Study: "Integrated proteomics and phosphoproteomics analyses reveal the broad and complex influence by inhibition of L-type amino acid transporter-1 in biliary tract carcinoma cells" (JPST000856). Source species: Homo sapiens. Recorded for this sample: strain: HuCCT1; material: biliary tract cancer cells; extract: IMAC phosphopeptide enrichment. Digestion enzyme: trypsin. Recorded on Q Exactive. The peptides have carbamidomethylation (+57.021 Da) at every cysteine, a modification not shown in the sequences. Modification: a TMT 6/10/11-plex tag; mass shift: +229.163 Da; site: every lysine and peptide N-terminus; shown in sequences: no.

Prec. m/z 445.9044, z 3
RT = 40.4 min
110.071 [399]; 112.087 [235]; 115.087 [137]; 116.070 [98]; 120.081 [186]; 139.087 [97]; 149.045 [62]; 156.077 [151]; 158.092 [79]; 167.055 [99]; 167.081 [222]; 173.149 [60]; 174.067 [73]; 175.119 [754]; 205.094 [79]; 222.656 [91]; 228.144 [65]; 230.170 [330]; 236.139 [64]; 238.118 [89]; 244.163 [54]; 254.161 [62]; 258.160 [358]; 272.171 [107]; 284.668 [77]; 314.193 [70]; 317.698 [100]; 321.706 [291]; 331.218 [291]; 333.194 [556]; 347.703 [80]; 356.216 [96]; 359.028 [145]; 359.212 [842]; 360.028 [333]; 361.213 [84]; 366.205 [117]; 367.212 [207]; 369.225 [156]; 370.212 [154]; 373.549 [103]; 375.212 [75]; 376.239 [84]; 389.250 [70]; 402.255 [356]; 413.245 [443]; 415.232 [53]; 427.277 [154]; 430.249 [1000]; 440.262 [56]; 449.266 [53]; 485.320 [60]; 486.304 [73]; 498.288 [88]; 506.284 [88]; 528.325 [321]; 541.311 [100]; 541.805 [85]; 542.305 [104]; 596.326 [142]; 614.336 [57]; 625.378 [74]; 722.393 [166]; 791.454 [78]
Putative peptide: EAPS[Phospho]PTLRR (prob. 0.99)
Elemental formula: C51[13C]4H96N16[15N]O19P | Calculated monoisotopic mass: 1334.6911 Da | Mass error: +0.2 ppm | Bonds covered: 6 of 8 | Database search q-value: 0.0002 | Order taken from the database: P3-S4, P5-T6
Explained peaks:
mz,ion
175.119,y1
331.218,y2
222.656,y3++
321.706,y5++
359.212,b1
430.249,b2
158.092,y1-NH3
314.193,y2-NH3
427.277,y3-NH3
528.325,y4-NH3
625.378,y5-NH3
356.216,y6-H3PO4++
440.262,y8-H3PO4++
596.326,b4-H3PO4
402.255,a2
413.245,precursor-H3PO4+++
112.087,R-NH3 immonium
230.170,cleaved tag